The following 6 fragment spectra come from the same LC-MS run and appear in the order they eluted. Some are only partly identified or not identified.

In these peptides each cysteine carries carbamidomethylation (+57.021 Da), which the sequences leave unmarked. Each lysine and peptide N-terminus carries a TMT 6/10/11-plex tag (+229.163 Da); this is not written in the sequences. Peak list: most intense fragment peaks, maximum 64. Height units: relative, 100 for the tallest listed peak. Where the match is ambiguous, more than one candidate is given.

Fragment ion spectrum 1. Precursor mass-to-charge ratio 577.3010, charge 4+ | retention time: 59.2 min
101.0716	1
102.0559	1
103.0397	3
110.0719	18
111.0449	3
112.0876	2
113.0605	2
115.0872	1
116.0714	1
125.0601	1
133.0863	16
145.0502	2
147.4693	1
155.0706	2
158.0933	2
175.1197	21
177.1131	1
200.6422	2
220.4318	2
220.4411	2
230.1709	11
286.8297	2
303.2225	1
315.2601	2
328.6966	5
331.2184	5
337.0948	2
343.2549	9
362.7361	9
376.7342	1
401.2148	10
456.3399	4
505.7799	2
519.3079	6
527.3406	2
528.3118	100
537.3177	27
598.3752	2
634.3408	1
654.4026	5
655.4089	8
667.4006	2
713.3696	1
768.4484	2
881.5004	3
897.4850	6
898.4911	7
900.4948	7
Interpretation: TPVASTHSISSATT(+79.97)PDRIR
Estimated confidence: low
Next best: TPVASTHSISS(+79.97)ATTPDRIR (very low); TPVASTHSIS(+79.97)SATTPDRIR (very low); TPVASTHSISSAT(+79.97)TPDRIR (very low)
Localization is not certain.
Annotated peaks for the first candidate: 110.07 [immonium H] | 112.09 [immonium R-NH3] | 158.09 [y1-NH3] | 175.12 [y1] | 230.17 [intact tag] | 303.22 [a1] | 328.70 [y5++] | 331.22 [b1] | 505.78 [b8++] | 527.34 [b3] | 598.38 [b4] | 667.40 [b5-H2O] | 768.45 [b6-H2O]

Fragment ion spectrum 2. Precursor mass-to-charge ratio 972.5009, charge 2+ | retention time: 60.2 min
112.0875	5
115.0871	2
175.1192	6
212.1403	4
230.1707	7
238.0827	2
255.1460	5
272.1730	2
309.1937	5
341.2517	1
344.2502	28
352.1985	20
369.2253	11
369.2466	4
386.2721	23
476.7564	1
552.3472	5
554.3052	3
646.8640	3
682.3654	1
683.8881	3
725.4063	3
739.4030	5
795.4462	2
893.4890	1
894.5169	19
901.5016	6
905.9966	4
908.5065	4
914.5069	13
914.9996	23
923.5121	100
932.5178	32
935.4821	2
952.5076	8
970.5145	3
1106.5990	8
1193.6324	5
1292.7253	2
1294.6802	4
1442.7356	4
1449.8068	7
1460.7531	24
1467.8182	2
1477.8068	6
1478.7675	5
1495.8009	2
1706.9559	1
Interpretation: RPS(+79.97)TSPDVLQGQPPR
Estimated confidence: very high
Annotated peaks: 112.09 [immonium R-NH3] | 175.12 [y1] | 230.17 [intact tag] | 255.15 [y2-NH3] | 272.17 [y2] | 352.20 [y3-NH3] | 369.23 [y3] | 386.27 [b1] | 476.76 [b7-H3PO4++] | 552.35 [b3-H3PO4] | 554.31 [y5] | 646.86 [b10-H3PO4++] | 682.37 [y6] | 739.40 [b12-H3PO4++] | 795.45 [y7] | 894.52 [y8] | 923.51 [parent-H3PO4++] | 952.51 [b7-H3PO4] | 1106.60 [y10] | 1193.63 [y11] | 1292.73 [b10-H3PO4] | 1294.68 [y12] | 1460.75 [y14-H3PO4] | 1477.81 [b12-H3PO4]

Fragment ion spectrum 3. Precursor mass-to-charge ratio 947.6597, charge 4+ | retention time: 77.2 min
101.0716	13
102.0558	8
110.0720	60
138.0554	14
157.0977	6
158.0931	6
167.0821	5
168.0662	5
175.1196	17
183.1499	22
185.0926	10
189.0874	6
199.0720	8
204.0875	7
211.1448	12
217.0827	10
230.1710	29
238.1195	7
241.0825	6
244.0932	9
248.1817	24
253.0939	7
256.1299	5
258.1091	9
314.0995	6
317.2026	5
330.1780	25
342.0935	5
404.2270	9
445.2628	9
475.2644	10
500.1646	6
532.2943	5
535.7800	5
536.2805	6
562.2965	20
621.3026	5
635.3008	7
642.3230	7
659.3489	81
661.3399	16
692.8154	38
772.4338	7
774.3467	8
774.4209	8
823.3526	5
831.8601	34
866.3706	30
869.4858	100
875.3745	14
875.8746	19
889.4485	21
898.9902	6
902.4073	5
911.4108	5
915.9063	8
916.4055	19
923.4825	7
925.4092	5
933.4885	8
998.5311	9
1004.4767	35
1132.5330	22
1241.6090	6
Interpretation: SQSELDDQHDYDS(+79.97)VASDEDTDQEPLPSAGATR
Estimated confidence: low
Next best: SQSELDDQHDYDSVAS(+79.97)DEDTDQEPLPSAGATR (very low); SQSELDDQHDYDSVASDEDT(+79.97)DQEPLPSAGATR (very low)
Localization is not certain.
Annotated peaks for the first candidate: 101.07 [immonium Q] | 102.06 [immonium E] | 110.07 [immonium H] | 157.10 [int(PS-CO)] | 158.09 [y1-NH3] | 167.08 [int(PS-H2O)] | 175.12 [y1] | 183.15 [int(PL-CO)] | 185.09 [int(PS)] | 189.09 [int(SE-CO)] | 199.07 [int(SE-H2O)] | 211.14 [int(PL)] | 217.08 [int(SE)] | 230.17 [intact tag] | 238.12 [int(PSA-H2O)] | 244.09 [int(DQ)] | 253.09 [int(HD)] | 256.13 [int(PSA)] | 258.11 [int(QE)] | 317.20 [b1] | 330.18 [y7++] | 404.23 [y4] | 445.26 [b2] | 475.26 [y5] | 532.29 [b3] | 562.30 [y6] | 635.30 [b9++] | 642.32 [y7-NH3] | 659.35 [y7] | 661.34 [b4] | 692.82 [b10++] | 772.43 [y8] | 774.35 [b11++] | 774.42 [b5] | 823.35 [b12-NH3++] | 831.86 [b12++] | 866.37 [b13-H3PO4++] | 869.49 [y9] | 889.45 [b6] | 915.91 [b14-H3PO4++] | 998.53 [y10] | 1004.48 [b7] | 1132.53 [b8] | 1241.61 [y12]

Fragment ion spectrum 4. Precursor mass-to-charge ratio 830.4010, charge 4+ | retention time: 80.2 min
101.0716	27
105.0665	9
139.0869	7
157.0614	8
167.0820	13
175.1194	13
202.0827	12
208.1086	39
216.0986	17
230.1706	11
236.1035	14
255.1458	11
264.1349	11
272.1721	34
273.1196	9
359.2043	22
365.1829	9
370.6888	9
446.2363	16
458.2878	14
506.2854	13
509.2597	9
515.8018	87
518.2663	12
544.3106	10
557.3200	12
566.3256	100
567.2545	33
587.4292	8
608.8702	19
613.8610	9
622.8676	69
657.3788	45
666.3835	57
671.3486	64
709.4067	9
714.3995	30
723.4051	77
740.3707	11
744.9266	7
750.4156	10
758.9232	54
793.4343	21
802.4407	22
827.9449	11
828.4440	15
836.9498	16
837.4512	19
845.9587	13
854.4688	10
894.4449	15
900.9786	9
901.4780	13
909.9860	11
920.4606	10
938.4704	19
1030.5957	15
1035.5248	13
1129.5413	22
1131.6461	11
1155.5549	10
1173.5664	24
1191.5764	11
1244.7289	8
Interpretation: KQAEDTISNASSQLSS(+79.97)PPTS(+79.97)PQSSPR
Estimated confidence: moderate
Next best: KQAEDTISNASSQLS(+79.97)SPPTS(+79.97)PQSSPR (very low)
Localization is not certain.
Annotated peaks for the first candidate: 101.07 [immonium Q] | 175.12 [y1] | 202.08 [int(SN)] | 216.10 [int(SQ)] | 230.17 [intact tag] | 255.15 [y2-NH3] | 272.17 [y2] | 273.12 [int(SNA)] | 359.20 [y3] | 370.69 [y7-H3PO4++] | 446.24 [y4] | 458.29 [b4++] | 515.80 [b5++] | 518.27 [y10-H3PO4++] | 557.32 [b6-H2O++] | 566.33 [b6++] | 567.25 [y10++] | 587.43 [b1] | 613.86 [b7-H2O++] | 622.87 [b7++] | 657.38 [b8-H2O++] | 666.38 [b8++] | 671.35 [y6] | 714.40 [b9-H2O++] | 723.41 [b9++] | 740.37 [y7-H3PO4] | 750.42 [b10-NH3++] | 758.92 [b10++] | 793.43 [b11-H2O++] | 802.44 [b11++] | 836.95 [b12-H2O++] | 837.45 [b12-H2O++ M+1] | 845.96 [b12++] | 900.98 [b13-H2O++] | 901.48 [b13-NH3++] | 909.99 [b13++] | 938.47 [y9-H3PO4] | 1030.60 [b5] | 1035.52 [y10-H3PO4] | 1131.65 [b6] | 1244.73 [b7]

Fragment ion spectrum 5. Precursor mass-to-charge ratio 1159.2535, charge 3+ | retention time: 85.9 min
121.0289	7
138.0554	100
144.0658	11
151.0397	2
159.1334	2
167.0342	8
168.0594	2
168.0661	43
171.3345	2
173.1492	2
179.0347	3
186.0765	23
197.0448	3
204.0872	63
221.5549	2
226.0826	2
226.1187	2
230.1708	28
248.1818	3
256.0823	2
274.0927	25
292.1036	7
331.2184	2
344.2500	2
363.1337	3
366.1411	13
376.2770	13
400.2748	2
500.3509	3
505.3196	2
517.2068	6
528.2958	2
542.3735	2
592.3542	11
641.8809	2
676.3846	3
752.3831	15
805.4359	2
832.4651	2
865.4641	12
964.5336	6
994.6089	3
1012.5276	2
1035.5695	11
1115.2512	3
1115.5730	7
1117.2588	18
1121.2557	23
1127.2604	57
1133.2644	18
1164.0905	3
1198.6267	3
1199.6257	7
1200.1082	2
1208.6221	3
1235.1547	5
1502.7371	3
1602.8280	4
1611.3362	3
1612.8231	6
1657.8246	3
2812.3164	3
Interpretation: RRPVSVSPSSS(+79.97)QEISENQYAVICSEK
Estimated confidence: low
Next best: RRPVSVSPSSSQEIS(+79.97)ENQYAVICSEK (very low)
Localization is not certain.
Annotated peaks for the first candidate: 230.17 [intact tag] | 376.28 [y1] | 505.32 [y2] | 542.37 [b2] | 592.35 [y3] | 641.88 [b10++] | 676.38 [b11-H3PO4++] | 752.38 [y4] | 865.46 [y5] | 964.53 [y6] | 994.61 [b7-NH3] | 1035.57 [y7] | 1198.63 [y8]

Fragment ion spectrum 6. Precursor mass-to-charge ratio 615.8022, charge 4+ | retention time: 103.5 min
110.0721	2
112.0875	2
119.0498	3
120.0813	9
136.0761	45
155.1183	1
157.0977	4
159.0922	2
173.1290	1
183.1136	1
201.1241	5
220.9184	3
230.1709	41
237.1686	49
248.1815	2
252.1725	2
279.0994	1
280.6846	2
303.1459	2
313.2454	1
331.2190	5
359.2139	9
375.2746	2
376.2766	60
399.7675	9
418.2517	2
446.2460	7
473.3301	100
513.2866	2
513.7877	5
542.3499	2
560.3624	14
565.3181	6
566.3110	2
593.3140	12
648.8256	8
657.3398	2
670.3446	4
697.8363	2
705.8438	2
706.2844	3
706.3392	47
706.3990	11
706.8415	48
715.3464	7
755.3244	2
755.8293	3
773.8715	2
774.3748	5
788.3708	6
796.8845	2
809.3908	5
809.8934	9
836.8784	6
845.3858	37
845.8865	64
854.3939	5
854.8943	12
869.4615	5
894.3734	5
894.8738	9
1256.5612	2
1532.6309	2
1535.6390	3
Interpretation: ESFLYRS(+79.97)DSDYDLSPK
Estimated confidence: low
Next best: ESFLYRSDS(+79.97)DYDLSPK (low)
Localization is not certain.
Annotated peaks for the first candidate: 112.09 [immonium R-NH3] | 120.08 [immonium F] | 136.08 [immonium Y] | 173.13 [int(LS-CO)] | 183.11 [int(LS-H2O)] | 201.12 [int(LS)] | 230.17 [intact tag] | 237.17 [y2++] | 279.10 [int(DY)] | 280.68 [y3++] | 331.22 [a1] | 359.21 [b1] | 376.28 [y1] | 418.25 [a2] | 446.25 [b2] | 473.33 [y2] | 513.29 [b6++] | 542.35 [y3-H2O] | 560.36 [y3] | 565.32 [a3] | 593.31 [b3] | 648.83 [b9-H3PO4++] | 706.34 [b10-H3PO4++] | 706.40 [b4] | 706.84 [b10-H3PO4++ M+1] | 755.32 [b10++] | 755.83 [b10++ M+1] | 845.39 [b12-H3PO4++] | 845.89 [b12-H3PO4++ M+1] | 869.46 [b5] | 894.37 [b12++] | 894.87 [b12++ M+1]

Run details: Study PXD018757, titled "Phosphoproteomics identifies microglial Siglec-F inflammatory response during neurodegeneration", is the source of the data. Origin (species): Mus musculus. Recorded for this sample: method: TMT labelled, phosphopeptide enrichment, LC-MS/MS. The peptides result from digestion with trypsin. Fragmentation = HCD.